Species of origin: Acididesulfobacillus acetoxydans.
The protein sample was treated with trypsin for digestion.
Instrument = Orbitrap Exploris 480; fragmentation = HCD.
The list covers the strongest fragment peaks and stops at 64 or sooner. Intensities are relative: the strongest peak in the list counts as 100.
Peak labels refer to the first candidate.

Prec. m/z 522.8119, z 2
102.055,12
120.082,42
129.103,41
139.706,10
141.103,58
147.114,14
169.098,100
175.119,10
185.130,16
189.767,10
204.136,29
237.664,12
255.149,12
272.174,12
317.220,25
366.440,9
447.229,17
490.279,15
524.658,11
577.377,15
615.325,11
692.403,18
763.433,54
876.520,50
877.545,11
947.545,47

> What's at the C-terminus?
K = lysine.

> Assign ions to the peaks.
ion	m/z
immonium F	120.082
y1-18	129.103
a2	141.103
y1	147.114
b2	169.098
AI internal	185.130
y2	204.136
y3	317.220
IADF internal	447.229
y5	577.377
b6	615.325
y6	692.403
y7	763.433
y8	876.520
y9	947.545

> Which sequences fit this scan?
PAIADFLLGK
Est. probability: 99%

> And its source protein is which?
Methylase involved in ubiquinone/menaquinone biosynthesis (DEACI_1738, A0A8S0XZV2), residues 139 to 148.

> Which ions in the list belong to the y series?
y1, y2, y3, y5, y6, y7, y8 and y9.

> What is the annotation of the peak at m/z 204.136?
Ion: y2. m/z: 204.136. Corresponds to the last 2 residues (GK), charge 1+.

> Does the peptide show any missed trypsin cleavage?
No, none.